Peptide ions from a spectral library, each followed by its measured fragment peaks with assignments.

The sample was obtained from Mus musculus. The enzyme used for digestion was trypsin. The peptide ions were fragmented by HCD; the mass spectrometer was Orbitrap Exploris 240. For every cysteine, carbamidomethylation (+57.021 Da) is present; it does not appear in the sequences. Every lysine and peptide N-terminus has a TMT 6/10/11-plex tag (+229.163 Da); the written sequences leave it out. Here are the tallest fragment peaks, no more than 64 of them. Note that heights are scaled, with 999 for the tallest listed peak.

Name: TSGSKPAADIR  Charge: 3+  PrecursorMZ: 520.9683
288.199 / 999 "y2"
637.352 / 554 "b9^2"
884.468 / 473
230.166 / 464 "whole tag"
485.309 / 388
883.471 / 363
886.478 / 272
175.116 / 257 "y1"
372.755 / 130
812.432 / 127
472.301 / 120
741.397 / 115
1116.571 / 109
386.752 / 108
460.277 / 107 "b5^2"
702.384 / 105
463.788 / 94
1115.571 / 91
615.373 / 84
415.244 / 81
432.270 / 77
1119.579 / 76
301.202 / 75
614.375 / 73
627.357 / 71
811.487 / 64
618.380 / 64
271.172 / 63 "y2-NH3"
701.885 / 63
617.382 / 62
544.321 / 61 "b7^2"
943.490 / 51
446.281 / 49
642.347 / 49 "y6"
579.840 / 49 "b8^2"
273.208 / 47
156.111 / 47
579.319 / 46
188.157 / 45
815.491 / 41
158.090 / 41 "y1-NH3"
762.422 / 39
814.495 / 39
355.156 / 39 "internal PAAD"
484.808 / 38
110.070 / 35
587.378 / 34
867.443 / 34
586.381 / 34
601.361 / 34
562.295 / 33 "b4"
512.787 / 33
173.147 / 32
1248.647 / 32
1044.525 / 32
176.157 / 32
186.150 / 31
331.213 / 30 "b1"
761.422 / 30
856.461 / 30
543.337 / 29
477.312 / 29
175.154 / 29
636.850 / 29
How sure: 99%

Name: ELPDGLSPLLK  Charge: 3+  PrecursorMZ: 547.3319
741.386 / 999 "b5"
489.352 / 977 "y2"
472.290 / 694 "b2"
699.485 / 549 "y4"
376.270 / 527 "y1"
602.435 / 511 "y3"
684.365 / 431 "b4"
183.146 / 358 "internal LP-CO"
359.207 / 338 "b1"
826.474 / 211 "a6"
854.468 / 184 "b6"
230.167 / 184 "whole tag"
923.489 / 173 "b7-H2O"
211.141 / 170 "internal LP"
350.247 / 108 "y4^2"
444.295 / 100 "a2"
185.089 / 90 "internal SP"
941.499 / 89 "b7"
157.095 / 82 "internal SP-CO"
786.516 / 73 "y5"
213.084 / 63 "internal PD"
331.213 / 60 "a1"
913.504 / 55 "a7"
298.172 / 47 "internal LSP"
270.104 / 46 "internal PDG"
496.779 / 41
337.182 / 40
586.368 / 35
342.687 / 34
740.384 / 33
713.389 / 31 "a5"
471.287 / 25
201.120 / 25 "internal LS"
488.349 / 25
462.249 / 22
143.116 / 21
258.141 / 21 "internal GLS"
612.382 / 21
471.253 / 20
199.177 / 20
240.131 / 19 "internal GLS-H2O"
697.396 / 19
808.465 / 18
285.174 / 18
683.363 / 17
228.107 / 16
375.268 / 15
454.280 / 15 "b2-H2O"
487.772 / 15
324.223 / 13 "internal PLL"
601.430 / 13
371.198 / 13
569.341 / 12 "b3"
252.167 / 12
331.250 / 12
359.243 / 12 "y1-NH3"
698.482 / 12
612.418 / 12
355.192 / 11 "internal GLSP"
248.177 / 11
826.540 / 11
280.161 / 11 "internal LSP-H2O"
836.458 / 11 "b6-H2O"
434.197 / 11
How sure: 99%

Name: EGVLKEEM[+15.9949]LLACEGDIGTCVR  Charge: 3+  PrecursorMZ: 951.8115
376.270 / 999
230.166 / 843 "whole tag"
576.383 / 607
705.359 / 546 "y6"
930.810 / 506 "parent-CH4SO^3 isotope"
489.352 / 386
934.471 / 337
720.416 / 265
663.877 / 244
705.421 / 220
110.070 / 213
248.176 / 209
776.956 / 205
1237.515 / 199 "y11"
622.358 / 183 "b7^2"
930.478 / 182 "parent-CH4SO^3"
228.109 / 165
138.053 / 160
907.452 / 156
175.116 / 154 "y1"
877.403 / 149 "y8"
1043.031 / 139
723.319 / 138
1166.474 / 135 "y10"
584.387 / 133
359.207 / 121 "b1"
228.098 / 112
861.473 / 110
922.468 / 110
248.066 / 103
1057.560 / 100
1546.709 / 98 "y14-CH4SO"
557.840 / 97 "b6^2"
171.074 / 93
136.074 / 93
1316.646 / 93
493.318 / 90 "b5^2"
663.391 / 89
446.128 / 87
1106.590 / 86
812.477 / 83
204.083 / 82
120.079 / 81
173.147 / 81
515.293 / 78 "b3"
258.104 / 78
188.156 / 77
2576.961 / 76
1006.445 / 73 "y9"
561.349 / 73
416.227 / 70 "b2"
762.958 / 67
795.358 / 66
226.115 / 66
521.828 / 65
558.372 / 64
993.990 / 64
543.838 / 64
1054.624 / 63
433.293 / 62
697.470 / 62
1273.646 / 61
1135.075 / 60
464.137 / 60
How sure: 99%

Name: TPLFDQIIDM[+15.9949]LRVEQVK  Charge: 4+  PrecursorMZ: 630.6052
541.346 / 999 "b3"
120.079 / 912 "imm(F)"
706.414 / 779 "y10-CH4SO^2"
159.089 / 604
718.389 / 596
717.385 / 581
803.435 / 404 "b5"
543.325 / 396
592.362 / 392 "y8-CH4SO^2"
331.213 / 375 "b1"
700.379 / 366
649.875 / 362 "y9-CH4SO^2"
699.375 / 326
244.089 / 324
931.493 / 311 "b6"
738.413 / 310 "y10^2"
904.464 / 296
688.411 / 290 "b4"
876.471 / 258
681.874 / 237 "y9^2"
376.270 / 228 "y1"
513.351 / 225 "a3"
230.166 / 218 "whole tag"
263.098 / 208
762.957 / 202
228.107 / 182
430.243 / 178
886.450 / 174
603.396 / 129 "y3"
200.638 / 127
875.470 / 122
671.907 / 117
357.172 / 116 "internal DQI"
227.062 / 115
831.501 / 113 "y5"
133.059 / 112
359.207 / 111
624.361 / 106 "y8^2"
622.374 / 102
660.417 / 98 "a4"
550.844 / 95 "y7^2"
732.433 / 92 "y4"
612.346 / 84
818.974 / 84
671.380 / 82
1017.551 / 82
885.452 / 80
515.331 / 78
475.338 / 77 "y2"
226.079 / 77
1254.709 / 68
384.238 / 65
690.395 / 65
858.459 / 65
1256.707 / 61
564.860 / 61
570.669 / 60
903.456 / 60
199.068 / 60
287.187 / 58
248.177 / 57
820.462 / 57
136.074 / 56
681.364 / 55
How sure: 99%

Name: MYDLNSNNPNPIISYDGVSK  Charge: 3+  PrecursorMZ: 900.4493
619.388 / 999 "y4"
1181.526 / 858 "b8"
984.502 / 752 "y7"
734.413 / 747 "y5"
639.291 / 747 "b3"
228.104 / 720
1067.484 / 532 "b7"
463.300 / 518 "y2"
866.413 / 408 "b5"
752.372 / 405 "b4"
183.146 / 346 "internal PI-CO"
211.141 / 331 "internal PI"
212.100 / 329 "internal NP"
897.472 / 317 "y6"
1307.724 / 312 "y10"
230.166 / 269 "whole tag"
1164.504 / 262 "b8-NH3"
1097.589 / 256 "y8"
953.442 / 251 "b6"
591.264 / 213
376.269 / 212 "y1"
1153.527 / 202 "a8"
2032.949 / 187
2412.735 / 179
1039.487 / 173 "a7"
1849.259 / 163
1735.058 / 162
668.693 / 159
226.560 / 155
505.671 / 153
309.149 / 144 "internal PNP"
147.905 / 135
121.122 / 129
How sure: 99%